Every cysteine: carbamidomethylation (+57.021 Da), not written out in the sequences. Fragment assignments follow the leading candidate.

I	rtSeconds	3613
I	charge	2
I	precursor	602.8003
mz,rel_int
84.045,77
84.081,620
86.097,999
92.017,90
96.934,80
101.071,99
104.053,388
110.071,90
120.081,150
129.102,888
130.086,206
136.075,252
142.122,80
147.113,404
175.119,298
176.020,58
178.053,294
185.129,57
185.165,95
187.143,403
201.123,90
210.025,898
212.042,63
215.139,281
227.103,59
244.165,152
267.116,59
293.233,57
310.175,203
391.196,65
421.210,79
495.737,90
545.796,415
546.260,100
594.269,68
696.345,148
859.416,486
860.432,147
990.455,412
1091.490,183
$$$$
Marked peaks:
84.045  imm. E-H2O
84.081  imm. K-NH3
86.097  imm. L/I
104.053  imm. M
129.102  y1-H2O
130.086  y1-NH3
136.075  imm. Y
147.113  y1
187.143  a2
215.139  b2
310.175  y2
421.210  y3-H2O
495.737  y7++
546.260  y8++
696.345  y5
859.416  y6
990.455  y7
1091.490  y8
Ranked matches:
1. LTMYEKEYK: very high, 99%
Modifications: none | Elemental formula: C55H85N11O17S | Calculated mass: 1203.5846 Da | Error: +1.2 ppm | Share of listed intensity explained: 64% | Cleavages seen: 6 of 8 | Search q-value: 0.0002 | Source protein: Larval serum protein 1 gamma chain (Lsp1gamma, P11997) | Residues: 187-195 | Organism: Drosophila melanogaster | Order taken from the database: E5-E7

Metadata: Derived from Drosophila melanogaster. Conditions of this sample: material: whole larvae lysate; extract: anti-Myc immunoprecipitation. Enzymatic digestion was performed using trypsin. Analysis was carried out on Q Exactive.